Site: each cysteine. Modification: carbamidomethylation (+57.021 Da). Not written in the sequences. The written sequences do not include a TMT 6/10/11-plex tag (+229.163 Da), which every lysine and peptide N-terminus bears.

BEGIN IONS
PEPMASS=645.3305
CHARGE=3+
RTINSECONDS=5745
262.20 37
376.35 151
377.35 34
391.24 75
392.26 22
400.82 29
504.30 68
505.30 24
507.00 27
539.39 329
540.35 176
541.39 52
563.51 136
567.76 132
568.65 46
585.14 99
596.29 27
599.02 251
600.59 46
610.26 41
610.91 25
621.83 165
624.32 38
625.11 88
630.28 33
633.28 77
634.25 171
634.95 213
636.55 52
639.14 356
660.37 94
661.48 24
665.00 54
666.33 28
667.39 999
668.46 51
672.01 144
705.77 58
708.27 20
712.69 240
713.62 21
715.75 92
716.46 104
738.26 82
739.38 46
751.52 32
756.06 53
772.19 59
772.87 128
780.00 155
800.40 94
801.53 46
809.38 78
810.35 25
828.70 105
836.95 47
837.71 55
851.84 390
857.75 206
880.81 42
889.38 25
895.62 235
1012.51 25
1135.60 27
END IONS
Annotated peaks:
y2 262.20
y3 391.24
y4 504.30
y5 667.39
y6 738.26
y7 809.38
y10(2+) 567.76
b6 800.40
b8 1012.51
b8(2+) 507.00
b9(2+) 563.51
b10(2+) 599.02
b11(2+) 634.25
b12(2+) 715.75
b13(2+) 772.87
b14(2+) 836.95
b3-18 539.39
b4-18 610.26
y11(2+) or b11-18(2+) 625.11
prec-18(3+) 639.14
y3 M+1 392.26
y4 M+1 505.30
y6 M+1 739.38
b6 M+1 801.53
y7 M+1 810.35
Peptide: AQQAGDPDLAAYLESR
Probability correct: 0.99
Chemical formula: C80[13C]4H133N22[15N]O29
Precursor mass error: -2.4 ppm
Cleavages seen: 8 of 15
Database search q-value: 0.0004
Organism: Mus musculus
Order not fixed by the main ion series: A1-D6, P7-D8, S15-R16

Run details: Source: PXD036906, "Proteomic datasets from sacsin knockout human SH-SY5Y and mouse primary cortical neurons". Sampled organism(s): Mus musculus. Enzyme used for proteolysis: trypsin. Note that fragmentation was by CID. Fragments were measured at unit resolution, so match them within 0.5 m/z.